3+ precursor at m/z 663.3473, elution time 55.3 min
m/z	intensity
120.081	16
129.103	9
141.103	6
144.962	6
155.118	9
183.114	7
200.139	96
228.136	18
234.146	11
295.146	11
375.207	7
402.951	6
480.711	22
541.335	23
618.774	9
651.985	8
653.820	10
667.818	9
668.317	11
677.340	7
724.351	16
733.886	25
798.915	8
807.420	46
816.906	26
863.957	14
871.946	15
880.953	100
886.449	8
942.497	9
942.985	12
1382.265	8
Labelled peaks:
immonium F	120.08
y1-H2O	129.10
a2	200.14
b2	228.14
y2	234.15
int. FF	295.15
b3	375.21
y5	541.34
y13++	677.34
y14++	733.89
y15-NH3++	798.92
y15++	807.42
y16-H2O++	871.95
y16++	880.95
Candidate: NIFFLTADAFGVLPPISK + a calcium ion in place of two protons (+37.947 Da) (site open) (40%) or something unlisted (60%)

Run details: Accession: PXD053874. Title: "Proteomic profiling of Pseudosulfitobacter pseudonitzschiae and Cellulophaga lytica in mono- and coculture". The study covers Cellulophaga lytica and Pseudosulfitobacter pseudonitzschiae. Experimental condition: material: cells from agar colonies; medium: RMAR agar (1.2% agar). Peptides were produced with trypsin as the protease. Instrument and fragmentation method: Orbitrap Exploris 480, HCD.